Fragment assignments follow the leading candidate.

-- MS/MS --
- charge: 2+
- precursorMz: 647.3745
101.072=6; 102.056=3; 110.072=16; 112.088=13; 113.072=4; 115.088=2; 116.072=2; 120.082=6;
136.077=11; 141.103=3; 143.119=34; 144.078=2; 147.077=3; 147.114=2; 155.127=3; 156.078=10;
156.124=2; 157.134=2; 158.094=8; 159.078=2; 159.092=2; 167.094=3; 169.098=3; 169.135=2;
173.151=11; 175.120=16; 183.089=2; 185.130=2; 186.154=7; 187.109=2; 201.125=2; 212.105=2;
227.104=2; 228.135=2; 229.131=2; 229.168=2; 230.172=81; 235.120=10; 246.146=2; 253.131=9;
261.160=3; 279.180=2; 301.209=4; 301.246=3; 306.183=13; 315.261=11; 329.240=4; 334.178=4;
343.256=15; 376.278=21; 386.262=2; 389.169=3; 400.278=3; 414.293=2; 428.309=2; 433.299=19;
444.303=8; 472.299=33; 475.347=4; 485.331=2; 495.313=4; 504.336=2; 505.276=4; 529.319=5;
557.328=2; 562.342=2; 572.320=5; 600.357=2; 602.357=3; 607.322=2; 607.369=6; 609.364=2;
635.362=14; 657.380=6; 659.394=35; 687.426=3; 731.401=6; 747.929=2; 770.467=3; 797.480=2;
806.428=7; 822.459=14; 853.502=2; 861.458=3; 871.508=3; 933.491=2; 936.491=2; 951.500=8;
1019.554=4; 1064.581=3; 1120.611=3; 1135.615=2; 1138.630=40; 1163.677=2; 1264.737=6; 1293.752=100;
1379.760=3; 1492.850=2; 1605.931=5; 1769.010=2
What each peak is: y1 +K(+229.16) = 376.28 | y2 +G = 433.30 | y3 +E = 562.34 | y4 +P = 659.39 | y5 +Y = 822.46 | y6 +E = 951.50 | b1 +(+229.16)-L = 343.26 | b2 +E = 472.30 | b3 +Y = 635.36 | b5 +PE = 861.46 | y6-H2O = 933.49 | a1 = 315.26 | a2 = 444.30 | a3 = 607.37 | prec = 1293.75 | imm. E = 102.06 | imm. Y = 136.08 | intact tag = 230.17
First choice: (+229.16)-LEYPEGK(+229.16) [99%]
Elemental formula: C54[13C]8H98N10[15N]2O17
Precursor error: -2.9 ppm
Backbone bonds with an ion: 6 of 6
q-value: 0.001
Source protein: DUF899 domain-containing protein (H16_B0610, Q0K3L7)

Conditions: The biological material was derived from Cupriavidus necator H16. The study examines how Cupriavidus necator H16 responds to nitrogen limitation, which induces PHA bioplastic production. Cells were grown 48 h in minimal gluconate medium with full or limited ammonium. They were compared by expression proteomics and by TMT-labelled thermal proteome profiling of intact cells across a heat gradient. Recorded for this sample: strain: H16; material: cells. Peptides were generated by digestion with trypsin. What were the spectra measured on? Q Exactive. Charge deconvolution was applied to those fragments whose charge was readable.